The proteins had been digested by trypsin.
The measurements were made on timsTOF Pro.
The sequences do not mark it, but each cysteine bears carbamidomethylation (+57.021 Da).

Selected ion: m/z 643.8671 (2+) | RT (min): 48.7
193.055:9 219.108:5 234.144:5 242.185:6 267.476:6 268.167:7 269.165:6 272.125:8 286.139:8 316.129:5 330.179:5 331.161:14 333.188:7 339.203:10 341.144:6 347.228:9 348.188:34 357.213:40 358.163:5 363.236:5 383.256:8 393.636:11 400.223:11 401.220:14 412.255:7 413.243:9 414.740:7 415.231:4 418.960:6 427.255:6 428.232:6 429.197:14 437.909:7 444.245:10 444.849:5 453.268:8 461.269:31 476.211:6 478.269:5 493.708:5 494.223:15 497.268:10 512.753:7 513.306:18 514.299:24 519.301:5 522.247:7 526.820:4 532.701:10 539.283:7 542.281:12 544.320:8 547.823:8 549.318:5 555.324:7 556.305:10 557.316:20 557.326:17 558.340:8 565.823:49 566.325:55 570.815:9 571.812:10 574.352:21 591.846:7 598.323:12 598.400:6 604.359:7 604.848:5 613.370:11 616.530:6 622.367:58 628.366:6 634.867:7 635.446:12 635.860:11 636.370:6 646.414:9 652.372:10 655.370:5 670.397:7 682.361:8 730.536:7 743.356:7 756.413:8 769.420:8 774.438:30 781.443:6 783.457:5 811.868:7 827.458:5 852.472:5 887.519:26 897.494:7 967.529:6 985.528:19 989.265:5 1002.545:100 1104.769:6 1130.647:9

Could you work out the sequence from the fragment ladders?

Precursor m/z 643.8671 at 2+ works out to 1285.720 Da neutral mass.

y ions, from the C-terminus, starting at water plus a proton (19.018):
y2 234.144: +215.126 = perhaps K + S (order unknown)
y3 348.188: +114.044 = N
y4 461.269: +113.081 = L/I
y5 574.352: +113.083 = L/I
y7 774.438: +200.086 = perhaps A + E (order unknown)
y8 887.519: +113.081 = L/I
y9 1002.545: +115.026 = D
y10 1130.647: +128.102 = K
Gap between the last y ion and the whole peptide (MH+): 156.08 = perhaps G + V (order unknown)

From a start of one proton (1.007), the b ions read from the N-terminal end:
b(n) 400.223: +399.216 = an open gap
b(n) 513.306: +113.083 = L/I

That gives <156.08>KDL<200.086>LLN<215.126>; these steps do not settle the rest. Any L could be I.

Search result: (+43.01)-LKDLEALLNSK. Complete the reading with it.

(+43.01)-L accounts for the 156.08 gap (calc. 156.090).
EA accounts for the 200.086 gap (calc. 200.080).
SK accounts for the 215.126 gap (calc. 215.127).
Calculated mass 1285.724 Da; observed 1285.720 Da.

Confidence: 90%
Annotation: y2 = 234.144, y3 = 348.188, y4 = 461.269, y5 = 574.352, y7 = 774.438, y8 = 887.519, y9 = 1002.545, y10 = 1130.647, y10^2+ = 565.823, b3 = 400.223, b4 = 513.306, b10^2+ = 570.815, y3-18 = 330.179, y3-17 = 331.161, y4-17 = 444.245, y5-17 = 557.326, y6-17 = 628.366, y7-18 = 756.413, y9-17 = 985.528, y10-17^2+ = 557.316, b2-17 = 268.167, precursor-18^2+ = 634.867, int(KDL) = 357.213, int(DLE) = 358.163, int(ALLN) = 412.255, int(LEAL) = 427.255, int(DLEA) = 429.197, y10^2+ iso1 = 566.325